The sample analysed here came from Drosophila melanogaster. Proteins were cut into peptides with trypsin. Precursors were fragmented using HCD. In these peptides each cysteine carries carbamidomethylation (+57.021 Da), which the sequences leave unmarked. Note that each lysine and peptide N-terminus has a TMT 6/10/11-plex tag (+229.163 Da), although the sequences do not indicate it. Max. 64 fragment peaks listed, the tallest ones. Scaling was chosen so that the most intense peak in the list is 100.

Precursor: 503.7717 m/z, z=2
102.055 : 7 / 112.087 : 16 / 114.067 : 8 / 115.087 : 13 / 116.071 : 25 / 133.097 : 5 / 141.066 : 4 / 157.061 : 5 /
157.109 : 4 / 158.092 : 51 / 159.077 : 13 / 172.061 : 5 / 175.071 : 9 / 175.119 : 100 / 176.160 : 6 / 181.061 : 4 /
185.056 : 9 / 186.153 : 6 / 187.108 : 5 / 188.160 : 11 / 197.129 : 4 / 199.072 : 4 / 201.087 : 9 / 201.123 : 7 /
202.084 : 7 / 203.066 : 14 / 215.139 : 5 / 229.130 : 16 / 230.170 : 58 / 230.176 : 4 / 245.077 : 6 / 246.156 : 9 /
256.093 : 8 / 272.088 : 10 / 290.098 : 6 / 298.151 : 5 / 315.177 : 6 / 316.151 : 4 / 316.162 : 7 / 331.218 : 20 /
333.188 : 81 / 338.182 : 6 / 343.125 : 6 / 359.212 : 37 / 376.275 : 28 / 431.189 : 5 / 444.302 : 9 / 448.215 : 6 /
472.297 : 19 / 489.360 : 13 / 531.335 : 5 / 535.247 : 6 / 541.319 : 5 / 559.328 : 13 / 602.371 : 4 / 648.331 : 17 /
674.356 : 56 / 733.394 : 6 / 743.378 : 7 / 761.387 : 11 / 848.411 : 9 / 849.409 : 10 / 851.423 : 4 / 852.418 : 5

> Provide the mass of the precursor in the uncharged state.
1005.529 Da, where the mass equals 2 times (m/z − 1.00728).

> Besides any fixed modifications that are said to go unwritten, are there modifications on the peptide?
No, none.

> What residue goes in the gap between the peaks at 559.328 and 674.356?
Observed difference: 115.028. Matching residue: aspartate (D). Residue mass: 115.027.

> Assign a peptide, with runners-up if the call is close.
{"ELSDSAR": "99%"}

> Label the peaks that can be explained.
| m/z | ion |
|---|---|
| 175.119 | y1 |
| 333.188 | y3 |
| 230.170 | intact tag |
| 674.356 | b4 |
| 158.092 | y1-NH3 |
| 359.212 | b1 |
| 331.218 | a1 |
| 472.297 | b2 |
| 648.331 | y6 |
| 229.130 | y2-NH3 |
| 112.087 | R-NH3 immonium |
| 203.066 | internal-SD |
| 559.328 | b3 |
| 159.077 | internal-SA |
| 761.387 | b5 |
| 272.088 | internal-SDS-H2O |
| 444.302 | a2 |
| 185.056 | internal-SD-H2O |
| 246.156 | y2 |
| 175.071 | internal-SD-CO |
| 102.055 | E immonium |
| 201.123 | internal-LS |
| 316.162 | y3-NH3 |
| 743.378 | b5-H2O |
| 290.098 | internal-SDS |
| 733.394 | a5 |
| 448.215 | y4 |
| 535.247 | y5 |
| 315.177 | y3-H2O |
| 531.335 | a3 |
| 431.189 | y4-NH3 |
| 541.319 | b3-H2O |
| 141.066 | internal-SA-H2O |
| 157.109 | y1-H2O |
| 316.151 | internal-LSD |

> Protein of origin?
RE13646p (PNKP, Q8MZ20), residues 465 to 471.

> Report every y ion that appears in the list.
y1, y2, y3, y4, y5 and y6.

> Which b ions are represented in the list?
b1, b2, b3, b4 and b5.

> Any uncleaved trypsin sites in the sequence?
No, none.